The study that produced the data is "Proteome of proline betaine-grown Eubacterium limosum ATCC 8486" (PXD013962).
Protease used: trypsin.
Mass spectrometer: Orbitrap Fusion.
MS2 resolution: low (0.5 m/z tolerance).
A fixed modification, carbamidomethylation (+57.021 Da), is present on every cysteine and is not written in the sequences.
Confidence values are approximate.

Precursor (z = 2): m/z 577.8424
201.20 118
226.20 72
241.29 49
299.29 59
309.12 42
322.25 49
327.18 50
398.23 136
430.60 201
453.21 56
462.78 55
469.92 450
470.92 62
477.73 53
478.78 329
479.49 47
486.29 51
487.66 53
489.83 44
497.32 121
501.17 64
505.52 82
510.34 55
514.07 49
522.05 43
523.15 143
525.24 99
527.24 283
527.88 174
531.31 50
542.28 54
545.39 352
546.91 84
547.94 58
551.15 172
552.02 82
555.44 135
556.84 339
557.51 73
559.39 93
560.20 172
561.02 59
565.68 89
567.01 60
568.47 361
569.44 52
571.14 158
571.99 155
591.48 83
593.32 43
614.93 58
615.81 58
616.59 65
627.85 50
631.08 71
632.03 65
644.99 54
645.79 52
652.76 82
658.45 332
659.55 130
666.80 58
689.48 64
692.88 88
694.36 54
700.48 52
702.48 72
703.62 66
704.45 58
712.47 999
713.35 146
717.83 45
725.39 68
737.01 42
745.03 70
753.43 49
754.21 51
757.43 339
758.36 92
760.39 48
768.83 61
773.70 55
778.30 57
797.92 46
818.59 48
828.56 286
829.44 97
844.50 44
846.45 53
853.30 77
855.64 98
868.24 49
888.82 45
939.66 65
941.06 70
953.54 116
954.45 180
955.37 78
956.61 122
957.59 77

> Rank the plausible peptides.
TPQAVIDALVK (99%)

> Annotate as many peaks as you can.
299.29 is a3, 309.12 is b3-H2O, 327.18 is b3, 398.23 is b4, 469.92 is y9-H2O^2, 478.78 is y9^2, 497.32 is b5, 545.39 is y5, 568.47 is parent-H2O^2, 593.32 is b6-NH3, 658.45 is y6, 659.55 is y6 M+1, 725.39 is b7, 757.43 is y7, 758.36 is y7 M+1, 828.56 is y8, 829.44 is y8 M+1, 956.61 is y9, 957.59 is y9 M+1

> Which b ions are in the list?
b3, b4, b5 and b7.

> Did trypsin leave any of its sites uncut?
There are none.